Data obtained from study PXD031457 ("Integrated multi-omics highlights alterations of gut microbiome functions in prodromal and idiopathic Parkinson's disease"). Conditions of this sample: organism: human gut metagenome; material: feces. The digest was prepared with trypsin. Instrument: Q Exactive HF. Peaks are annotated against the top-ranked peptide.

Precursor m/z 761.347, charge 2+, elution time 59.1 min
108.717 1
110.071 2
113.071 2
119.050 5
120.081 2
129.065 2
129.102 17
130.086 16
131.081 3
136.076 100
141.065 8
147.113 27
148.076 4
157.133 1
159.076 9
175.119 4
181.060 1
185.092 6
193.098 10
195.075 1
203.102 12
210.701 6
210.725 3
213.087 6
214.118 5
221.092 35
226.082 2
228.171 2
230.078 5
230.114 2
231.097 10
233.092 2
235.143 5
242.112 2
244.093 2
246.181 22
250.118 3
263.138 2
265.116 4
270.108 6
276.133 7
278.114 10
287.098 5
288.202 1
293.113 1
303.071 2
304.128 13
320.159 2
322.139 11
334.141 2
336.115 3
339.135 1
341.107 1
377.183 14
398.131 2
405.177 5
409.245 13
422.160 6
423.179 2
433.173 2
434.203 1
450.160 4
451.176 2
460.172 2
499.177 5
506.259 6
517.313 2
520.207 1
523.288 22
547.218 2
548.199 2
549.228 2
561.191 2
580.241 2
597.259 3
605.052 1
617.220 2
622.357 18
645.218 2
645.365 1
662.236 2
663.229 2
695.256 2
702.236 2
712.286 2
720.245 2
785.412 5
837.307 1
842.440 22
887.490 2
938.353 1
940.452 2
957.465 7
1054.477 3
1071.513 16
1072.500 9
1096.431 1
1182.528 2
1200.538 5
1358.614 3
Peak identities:
- 147.113: y1
- 246.181: y2
- 409.245: y3
- 523.288: y4
- 622.357: y5
- 785.412: y6
- 842.440: y7
- 957.465: y8
- 1071.513: y9
- 1200.538: y10
- 1358.614: y12
- 221.092: b2
- 322.139: b3
- 451.176: b4
- 129.102: y1-18
- 130.086: y1-17
- 228.171: y2-18
- 506.259: y4-17
- 940.452: y8-17
- 1054.477: y9-17
- 1182.528: y10-18
- 304.128: b3-18
- 433.173: b4-18
- 547.218: b5-18
- 548.199: b5-17
- 662.236: b6-18
- 663.229: b6-17
- 720.245: b7-17
- 1096.431: b10-17
- 193.098: a2
- 131.081: GT-28 internal
- 141.065: GT-18 internal
- 159.076: GT internal
- 203.102: TE-28 internal
- 213.087: TE-18 internal
- 214.118: VN internal
- 226.082: EN-18 internal
- 230.078: ND internal
- 231.097: TE internal
- 235.143: YV-28 internal
- 244.093: EN internal
- 250.118: NY-28 internal
- 263.138: YV internal
- 278.114: NY internal
- 287.098: NDG internal
- 320.159: GYV internal
- 336.115: DGY internal
- 377.183: YVN internal
- 434.203: GYVN internal
- 450.160: NDGY internal
- 460.172: TEND internal
- 136.076: immonium Y
- 1072.500: y9 isotope
Possible identities: {"YGTENDGYVNYVK": "99%"}
Calculated mass: 1520.6783 Da | Explained intensity: 81% | Bond coverage: 12 of 12 | Observed mass: 1520.679 Da